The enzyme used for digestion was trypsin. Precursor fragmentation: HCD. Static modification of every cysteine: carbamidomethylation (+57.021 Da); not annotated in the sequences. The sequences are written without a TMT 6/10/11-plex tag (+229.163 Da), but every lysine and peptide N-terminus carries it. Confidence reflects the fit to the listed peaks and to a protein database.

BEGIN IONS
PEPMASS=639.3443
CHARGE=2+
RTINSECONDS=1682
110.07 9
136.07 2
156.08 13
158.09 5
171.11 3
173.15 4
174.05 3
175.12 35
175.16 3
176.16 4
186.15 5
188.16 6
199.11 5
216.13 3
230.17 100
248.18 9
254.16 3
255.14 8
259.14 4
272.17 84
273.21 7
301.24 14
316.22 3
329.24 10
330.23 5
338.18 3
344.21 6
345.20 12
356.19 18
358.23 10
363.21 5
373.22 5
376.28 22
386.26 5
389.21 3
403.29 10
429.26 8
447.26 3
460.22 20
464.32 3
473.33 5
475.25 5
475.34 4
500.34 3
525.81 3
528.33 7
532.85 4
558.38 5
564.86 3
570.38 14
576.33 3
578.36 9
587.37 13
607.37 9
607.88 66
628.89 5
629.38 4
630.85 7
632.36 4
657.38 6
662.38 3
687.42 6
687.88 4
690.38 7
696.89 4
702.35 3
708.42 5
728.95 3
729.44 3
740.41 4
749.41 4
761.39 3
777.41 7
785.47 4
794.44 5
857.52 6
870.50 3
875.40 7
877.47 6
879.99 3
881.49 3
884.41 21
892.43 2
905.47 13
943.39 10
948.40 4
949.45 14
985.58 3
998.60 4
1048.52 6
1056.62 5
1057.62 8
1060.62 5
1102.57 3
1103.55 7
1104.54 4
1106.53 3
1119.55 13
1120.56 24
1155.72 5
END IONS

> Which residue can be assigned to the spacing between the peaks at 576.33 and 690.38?
gap=114.05; residue=asparagine (N); residue mass=114.04

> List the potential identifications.
1. VGW[+3.9949]NSQPTR 90%

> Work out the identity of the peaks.
y1 175.12
y3 373.22
y6 702.35
y7 892.43
y8 949.45
b1 329.24
b2 386.26
b3 576.33
b4 690.38
b5 777.41
b6 905.47
y1-NH3 158.09
y2-NH3 259.14
y3-NH3 356.19
y7-NH3 875.40
a1 301.24
a4 662.38
a6 877.47
intact tag 230.17